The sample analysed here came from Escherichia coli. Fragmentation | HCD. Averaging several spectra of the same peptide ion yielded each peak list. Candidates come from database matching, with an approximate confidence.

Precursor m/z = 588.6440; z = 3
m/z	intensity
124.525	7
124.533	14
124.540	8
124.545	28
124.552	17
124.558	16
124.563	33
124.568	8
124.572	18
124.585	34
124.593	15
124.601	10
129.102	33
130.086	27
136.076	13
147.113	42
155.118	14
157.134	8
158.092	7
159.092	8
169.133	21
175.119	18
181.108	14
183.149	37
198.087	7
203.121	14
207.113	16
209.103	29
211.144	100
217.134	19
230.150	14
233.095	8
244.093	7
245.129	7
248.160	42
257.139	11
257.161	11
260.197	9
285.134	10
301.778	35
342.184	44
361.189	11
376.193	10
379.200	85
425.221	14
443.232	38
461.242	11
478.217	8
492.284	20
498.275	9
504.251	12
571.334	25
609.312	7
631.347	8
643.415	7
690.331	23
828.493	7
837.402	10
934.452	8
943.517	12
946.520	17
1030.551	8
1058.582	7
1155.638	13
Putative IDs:
  SVLASEFSDGQALQALK (90%)
PTMs: none | Elemental formula: C77H126N20O27 | Intensity explained: 13% | Backbone bonds with an ion: 7 of 16 | Protein match: Bifunctional aldehyde-alcohol dehydrogenase AdhE (adhE, P0A9Q7) | Taxon: Escherichia coli | Residues whose order the peaks leave open: S1-F7, G10-Q11, A12-L13, Q14-A15
Assignments: y1 at 147.113, y2 at 260.197, y4²⁺ at 230.150, y6 at 643.415, y8 at 828.493, y9 at 943.517, y10 at 1030.551, y1-H2O at 129.102, y1-NH3 at 130.086